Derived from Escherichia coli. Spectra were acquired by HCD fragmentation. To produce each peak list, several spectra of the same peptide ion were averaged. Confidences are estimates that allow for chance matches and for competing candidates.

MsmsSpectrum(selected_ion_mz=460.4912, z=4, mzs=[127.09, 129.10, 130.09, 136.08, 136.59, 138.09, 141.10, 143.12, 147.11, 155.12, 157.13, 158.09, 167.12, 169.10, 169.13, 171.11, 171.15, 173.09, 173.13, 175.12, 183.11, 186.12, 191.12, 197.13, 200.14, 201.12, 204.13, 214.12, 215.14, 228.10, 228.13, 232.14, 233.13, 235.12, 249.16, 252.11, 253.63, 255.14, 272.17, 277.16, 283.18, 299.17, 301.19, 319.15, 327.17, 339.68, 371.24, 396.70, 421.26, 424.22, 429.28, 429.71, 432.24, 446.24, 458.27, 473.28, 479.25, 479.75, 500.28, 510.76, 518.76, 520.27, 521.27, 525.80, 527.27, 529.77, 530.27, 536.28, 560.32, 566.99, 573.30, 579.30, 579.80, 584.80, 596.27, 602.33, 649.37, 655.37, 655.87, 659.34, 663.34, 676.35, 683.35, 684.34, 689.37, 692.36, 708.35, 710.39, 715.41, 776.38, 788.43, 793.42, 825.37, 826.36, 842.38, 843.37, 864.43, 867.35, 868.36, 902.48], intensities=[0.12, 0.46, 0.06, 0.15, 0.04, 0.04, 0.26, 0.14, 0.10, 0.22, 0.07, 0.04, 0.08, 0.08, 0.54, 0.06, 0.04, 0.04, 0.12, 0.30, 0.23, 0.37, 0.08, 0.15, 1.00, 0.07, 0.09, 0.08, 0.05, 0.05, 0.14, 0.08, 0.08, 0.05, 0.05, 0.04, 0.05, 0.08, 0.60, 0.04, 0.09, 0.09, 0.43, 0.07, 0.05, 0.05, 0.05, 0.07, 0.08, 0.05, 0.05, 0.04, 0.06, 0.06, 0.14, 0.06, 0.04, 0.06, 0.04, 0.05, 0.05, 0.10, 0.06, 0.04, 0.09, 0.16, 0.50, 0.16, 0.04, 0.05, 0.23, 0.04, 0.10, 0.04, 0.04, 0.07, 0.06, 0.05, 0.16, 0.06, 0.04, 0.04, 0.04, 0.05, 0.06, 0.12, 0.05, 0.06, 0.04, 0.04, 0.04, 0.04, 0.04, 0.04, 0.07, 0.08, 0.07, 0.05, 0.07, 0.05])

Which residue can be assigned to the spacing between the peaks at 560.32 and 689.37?
The peaks are 129.05 apart, matching glutamate (E) with residue mass 129.04.

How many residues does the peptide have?
The peptide is 17 residues long.

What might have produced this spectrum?
NIP[Dioxidation]VGSTVHNVEMKPGK
ID confidence: 0.99

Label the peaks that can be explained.
200.14 is a2; 129.10 is y1-H2O; 301.19 is y3; 186.12 is y2-H2O; 228.13 is b2; 692.36 is y13++; 147.11 is y1; 520.27 is y9++; 204.13 is y2; 283.18 is y3-H2O; 689.37 is y6; 130.09 is y1-NH3; 429.28 is y4; 902.48 is y8; 215.14 is y4++; 683.35 is b7-H2O; 560.32 is y5; 788.43 is y7